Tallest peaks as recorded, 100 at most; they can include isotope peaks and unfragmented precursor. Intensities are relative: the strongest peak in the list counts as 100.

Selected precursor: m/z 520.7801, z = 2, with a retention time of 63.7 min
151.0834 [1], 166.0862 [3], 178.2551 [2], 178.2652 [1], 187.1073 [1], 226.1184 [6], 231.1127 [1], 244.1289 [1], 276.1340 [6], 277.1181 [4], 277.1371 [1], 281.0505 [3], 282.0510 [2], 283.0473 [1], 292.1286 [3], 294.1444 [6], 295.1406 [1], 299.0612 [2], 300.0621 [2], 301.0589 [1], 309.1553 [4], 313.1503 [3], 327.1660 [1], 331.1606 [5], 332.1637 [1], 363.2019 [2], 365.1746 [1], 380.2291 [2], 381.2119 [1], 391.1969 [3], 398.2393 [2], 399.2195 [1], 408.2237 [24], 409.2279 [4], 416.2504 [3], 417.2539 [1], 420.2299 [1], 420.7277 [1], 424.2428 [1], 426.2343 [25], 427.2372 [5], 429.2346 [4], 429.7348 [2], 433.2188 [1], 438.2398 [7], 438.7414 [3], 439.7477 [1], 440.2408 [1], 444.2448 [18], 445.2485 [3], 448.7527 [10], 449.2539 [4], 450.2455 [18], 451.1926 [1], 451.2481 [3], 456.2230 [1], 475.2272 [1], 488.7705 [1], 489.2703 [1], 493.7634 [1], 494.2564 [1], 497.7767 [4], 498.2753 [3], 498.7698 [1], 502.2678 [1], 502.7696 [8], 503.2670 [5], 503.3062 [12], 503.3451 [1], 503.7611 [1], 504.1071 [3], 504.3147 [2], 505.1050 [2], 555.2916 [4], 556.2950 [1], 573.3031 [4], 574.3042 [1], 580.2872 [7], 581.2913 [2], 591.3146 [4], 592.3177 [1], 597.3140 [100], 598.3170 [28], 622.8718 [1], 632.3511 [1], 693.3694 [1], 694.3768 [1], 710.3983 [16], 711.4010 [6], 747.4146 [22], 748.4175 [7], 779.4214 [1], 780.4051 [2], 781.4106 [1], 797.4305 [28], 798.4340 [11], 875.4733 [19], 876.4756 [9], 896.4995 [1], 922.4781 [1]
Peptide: GSVSIFRQF
Certainty: confident, 99%
Not ruled out: nothing close
PTMs: none
Formula: C48H73N13O13
Mass error: +0.5 ppm
Intensity explained: 77%
Backbone bonds with an ion: 7 of 8
Protein match: Kelch-like protein 21 (KLHL21, Q9UJP4)
Taxon: Homo sapiens
Measured neutral mass: 1039.546 Da
Order taken from the database: G1-S2
Peaks accounted for:
y1	166.0862
y2	294.1444
y3	450.2455
y4	597.3140
y5	710.3983
y6	797.4305
y6^2	399.2195
y7	896.4995
y7^2	448.7527
b3	244.1289
b4	331.1606
b5	444.2448
b6	591.3146
b7	747.4146
b8	875.4733
b8^2	438.2398
y2-18	276.1340
y2-17	277.1181
y3-17	433.2188
y4-17	580.2872
y5-17	693.3694
y6-18	779.4214
y6-17	780.4051
y7-17^2	440.2408
b3-18	226.1184
b4-18	313.1503
b5-18	426.2343
b6-18	573.3031
b8-18^2	429.2346
a5	416.2504
int. SV	187.1073
y2-18 isotope	277.1371
b4 isotope	332.1637
a5 isotope	417.2539
b5-18 isotope	427.2372
b8-18^2 isotope	429.7348
b8^2 isotope	438.7414
b5 isotope	445.2485
y7^2 isotope	449.2539
y3 isotope	451.2481
b6-18 isotope	574.3042
y4-17 isotope	581.2913
b6 isotope	592.3177
y4 isotope	598.3170
y5-17 isotope	694.3768
y5 isotope	711.4010
b7 isotope	748.4175
y6-17 isotope	781.4106
y6 isotope	798.4340
b8 isotope	876.4756

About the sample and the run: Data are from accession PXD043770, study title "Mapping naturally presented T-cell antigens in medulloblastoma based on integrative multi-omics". The sample comes from Homo sapiens. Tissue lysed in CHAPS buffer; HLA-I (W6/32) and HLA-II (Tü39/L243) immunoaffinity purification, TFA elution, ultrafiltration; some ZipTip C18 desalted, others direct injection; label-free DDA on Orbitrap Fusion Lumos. Prep note: protease digestion skipped. Acquisition details: instrument Orbitrap Fusion Lumos, fragmentation CID.